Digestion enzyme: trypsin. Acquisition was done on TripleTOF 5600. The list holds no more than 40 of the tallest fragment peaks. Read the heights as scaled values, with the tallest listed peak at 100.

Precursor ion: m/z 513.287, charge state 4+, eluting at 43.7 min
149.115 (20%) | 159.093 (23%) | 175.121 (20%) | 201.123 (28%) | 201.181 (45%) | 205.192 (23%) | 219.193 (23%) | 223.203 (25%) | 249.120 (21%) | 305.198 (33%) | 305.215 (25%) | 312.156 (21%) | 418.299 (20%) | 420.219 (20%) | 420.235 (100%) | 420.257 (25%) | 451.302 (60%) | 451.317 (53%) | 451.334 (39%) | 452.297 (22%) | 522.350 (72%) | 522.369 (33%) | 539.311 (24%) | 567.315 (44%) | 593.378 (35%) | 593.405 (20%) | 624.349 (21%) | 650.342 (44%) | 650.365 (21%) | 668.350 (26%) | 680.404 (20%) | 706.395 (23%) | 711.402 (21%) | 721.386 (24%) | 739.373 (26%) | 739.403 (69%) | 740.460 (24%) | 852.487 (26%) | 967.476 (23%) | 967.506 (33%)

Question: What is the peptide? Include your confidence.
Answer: (+304.21)-DFTAIDLTEFAAK(+304.21)
Estimated confidence: very high
Other contenders: none in contention

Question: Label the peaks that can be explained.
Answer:
b1: 420.24
y2: 522.35
b4: 739.40
y1: 451.32
b3-H2O: 650.34
b2: 567.32
b6: 967.51
b5: 852.49
b3: 668.35
tag ion: 305.22
y4: 740.46
b4-H2O: 721.39
a2: 539.31
a4: 711.40

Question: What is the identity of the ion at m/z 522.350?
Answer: m/z 522.350 is labelled y2, which refers to the last 2 residues (AK), charge 1+.

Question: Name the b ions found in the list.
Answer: b1, b2, b3, b4, b5 and b6.

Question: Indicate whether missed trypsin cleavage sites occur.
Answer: It has none.